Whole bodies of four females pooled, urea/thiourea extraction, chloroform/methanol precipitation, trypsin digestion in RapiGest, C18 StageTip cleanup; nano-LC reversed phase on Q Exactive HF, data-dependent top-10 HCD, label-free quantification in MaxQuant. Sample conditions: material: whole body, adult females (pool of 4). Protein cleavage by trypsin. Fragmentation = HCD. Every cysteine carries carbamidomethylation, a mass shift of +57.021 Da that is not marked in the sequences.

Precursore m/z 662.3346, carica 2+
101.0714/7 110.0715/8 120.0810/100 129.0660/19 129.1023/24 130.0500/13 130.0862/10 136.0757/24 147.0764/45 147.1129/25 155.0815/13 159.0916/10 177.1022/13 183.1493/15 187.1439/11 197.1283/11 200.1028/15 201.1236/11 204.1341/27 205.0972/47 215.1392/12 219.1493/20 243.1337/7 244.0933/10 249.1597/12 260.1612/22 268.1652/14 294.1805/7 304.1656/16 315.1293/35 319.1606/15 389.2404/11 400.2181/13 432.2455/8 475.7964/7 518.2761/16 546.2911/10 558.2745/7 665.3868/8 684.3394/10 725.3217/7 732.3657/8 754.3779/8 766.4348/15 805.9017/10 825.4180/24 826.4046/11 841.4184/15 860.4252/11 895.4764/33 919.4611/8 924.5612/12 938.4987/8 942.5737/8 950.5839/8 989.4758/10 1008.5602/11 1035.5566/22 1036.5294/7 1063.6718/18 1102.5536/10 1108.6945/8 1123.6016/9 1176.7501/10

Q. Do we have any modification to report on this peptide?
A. No, there is none to report.

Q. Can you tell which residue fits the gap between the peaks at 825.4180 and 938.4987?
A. The gap equals 113.0807 and corresponds to leucine or isoleucine (L/I), which has a residue mass of 113.0841.

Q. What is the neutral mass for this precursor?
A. Mass (neutral) 1322.655 Da, computed as (m/z − 1.00728) × 2.

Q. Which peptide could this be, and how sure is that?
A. SSNPIAMDTIFK
Certainty: firm, 99%

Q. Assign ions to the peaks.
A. 120.0810 is immonium F; 129.1023 is y1-H2O; 130.0862 is y1-NH3; 147.0764 is a2; 147.1129 is y1; 294.1805 is y2; 518.2761 is y9^2; 754.3779 is y6; 825.4180 is y7; 938.4987 is y8; 1035.5566 is y9

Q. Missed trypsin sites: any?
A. It has none.

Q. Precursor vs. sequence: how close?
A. m/z (calc) = 662.3343; error = +0.5 ppm.

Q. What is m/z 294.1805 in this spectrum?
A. m/z 294.1805, ion y2, the last 2 residues (FK), charge 1+.